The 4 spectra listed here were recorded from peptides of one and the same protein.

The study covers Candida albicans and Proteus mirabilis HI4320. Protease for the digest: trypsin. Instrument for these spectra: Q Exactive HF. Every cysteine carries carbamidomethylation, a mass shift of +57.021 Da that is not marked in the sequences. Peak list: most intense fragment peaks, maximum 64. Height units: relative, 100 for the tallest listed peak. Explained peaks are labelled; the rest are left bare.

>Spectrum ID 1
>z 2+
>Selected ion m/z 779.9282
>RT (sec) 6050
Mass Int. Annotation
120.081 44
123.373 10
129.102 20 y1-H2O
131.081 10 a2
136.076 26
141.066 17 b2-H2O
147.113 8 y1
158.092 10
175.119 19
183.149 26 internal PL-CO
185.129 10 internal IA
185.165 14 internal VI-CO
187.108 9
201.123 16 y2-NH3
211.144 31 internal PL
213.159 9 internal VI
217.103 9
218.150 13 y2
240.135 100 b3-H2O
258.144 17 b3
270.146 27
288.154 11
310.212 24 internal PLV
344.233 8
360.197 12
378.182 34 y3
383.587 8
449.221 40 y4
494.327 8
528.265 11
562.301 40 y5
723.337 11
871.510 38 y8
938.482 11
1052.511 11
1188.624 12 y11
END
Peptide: GTVISTEPLVIACAK
How sure: 99%
Also possible: n/a

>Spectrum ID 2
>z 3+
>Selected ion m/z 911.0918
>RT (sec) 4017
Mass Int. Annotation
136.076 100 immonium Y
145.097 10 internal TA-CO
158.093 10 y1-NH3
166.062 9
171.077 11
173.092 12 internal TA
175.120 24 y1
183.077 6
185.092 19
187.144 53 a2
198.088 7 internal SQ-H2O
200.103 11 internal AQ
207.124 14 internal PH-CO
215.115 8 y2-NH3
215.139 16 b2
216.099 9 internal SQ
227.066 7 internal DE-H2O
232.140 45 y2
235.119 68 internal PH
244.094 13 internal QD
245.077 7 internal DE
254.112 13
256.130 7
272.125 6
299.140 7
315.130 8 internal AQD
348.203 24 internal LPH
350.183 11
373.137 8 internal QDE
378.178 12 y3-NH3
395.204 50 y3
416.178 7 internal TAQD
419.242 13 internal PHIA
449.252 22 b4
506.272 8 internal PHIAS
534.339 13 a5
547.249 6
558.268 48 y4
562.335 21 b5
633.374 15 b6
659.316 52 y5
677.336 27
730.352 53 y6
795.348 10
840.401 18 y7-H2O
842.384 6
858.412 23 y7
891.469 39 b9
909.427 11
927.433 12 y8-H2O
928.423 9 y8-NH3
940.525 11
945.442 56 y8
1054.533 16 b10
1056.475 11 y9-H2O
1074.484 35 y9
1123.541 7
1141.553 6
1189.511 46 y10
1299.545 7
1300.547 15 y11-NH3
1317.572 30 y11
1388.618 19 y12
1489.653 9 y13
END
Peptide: TLPHIASGNYSTTAQDESQATYYGR
How sure: 99%
Also possible: n/a

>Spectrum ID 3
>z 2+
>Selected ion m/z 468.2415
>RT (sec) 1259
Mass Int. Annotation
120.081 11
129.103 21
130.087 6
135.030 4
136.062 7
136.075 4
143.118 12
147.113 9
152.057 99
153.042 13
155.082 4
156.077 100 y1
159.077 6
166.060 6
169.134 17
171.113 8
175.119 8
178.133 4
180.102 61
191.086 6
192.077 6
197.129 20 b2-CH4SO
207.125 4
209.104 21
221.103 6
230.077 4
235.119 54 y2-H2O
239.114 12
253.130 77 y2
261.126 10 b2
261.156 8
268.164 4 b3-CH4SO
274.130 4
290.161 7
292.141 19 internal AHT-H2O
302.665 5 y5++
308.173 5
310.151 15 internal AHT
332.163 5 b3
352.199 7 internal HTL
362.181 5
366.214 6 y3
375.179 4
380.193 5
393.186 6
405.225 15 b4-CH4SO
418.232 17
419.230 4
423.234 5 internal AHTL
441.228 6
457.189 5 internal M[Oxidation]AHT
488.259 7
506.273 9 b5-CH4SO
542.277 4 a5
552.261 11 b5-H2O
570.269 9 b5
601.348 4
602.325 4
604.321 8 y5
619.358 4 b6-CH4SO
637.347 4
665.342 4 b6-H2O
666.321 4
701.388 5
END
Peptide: LM[Oxidation]AHTLPH
How sure: 99%
Also possible: n/a

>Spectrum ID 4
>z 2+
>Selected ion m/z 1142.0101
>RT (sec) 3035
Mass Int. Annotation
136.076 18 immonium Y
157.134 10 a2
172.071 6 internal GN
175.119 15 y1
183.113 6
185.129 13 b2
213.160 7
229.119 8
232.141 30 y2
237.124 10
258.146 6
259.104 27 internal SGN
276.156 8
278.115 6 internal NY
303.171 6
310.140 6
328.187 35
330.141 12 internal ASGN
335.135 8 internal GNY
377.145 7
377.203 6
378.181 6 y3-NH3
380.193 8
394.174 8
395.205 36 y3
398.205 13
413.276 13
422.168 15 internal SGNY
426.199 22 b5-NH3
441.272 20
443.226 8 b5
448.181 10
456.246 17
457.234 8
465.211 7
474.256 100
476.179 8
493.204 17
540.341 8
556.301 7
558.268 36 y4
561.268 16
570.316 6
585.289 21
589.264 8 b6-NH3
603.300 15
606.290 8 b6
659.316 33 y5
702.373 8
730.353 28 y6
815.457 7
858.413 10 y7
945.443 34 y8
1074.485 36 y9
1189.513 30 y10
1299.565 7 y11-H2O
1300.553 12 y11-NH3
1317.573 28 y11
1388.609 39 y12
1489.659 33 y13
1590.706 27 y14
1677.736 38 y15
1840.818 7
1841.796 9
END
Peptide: IASGNYSTTAQDESQATYYGR
How sure: 99%
Also possible: n/a

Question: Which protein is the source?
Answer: Bifunctional polymyxin resistance protein ArnA (arnA, B4ETL7, Proteus mirabilis).

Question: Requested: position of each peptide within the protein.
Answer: LMAHTLPH (172-179), TLPHIASGNYSTTAQDESQATYYGR (176-200), IASGNYSTTAQDESQATYYGR (180-200), GTVISTEPLVIACAK (257-271).

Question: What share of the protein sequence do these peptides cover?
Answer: 7%, that is 44 of 660 residues.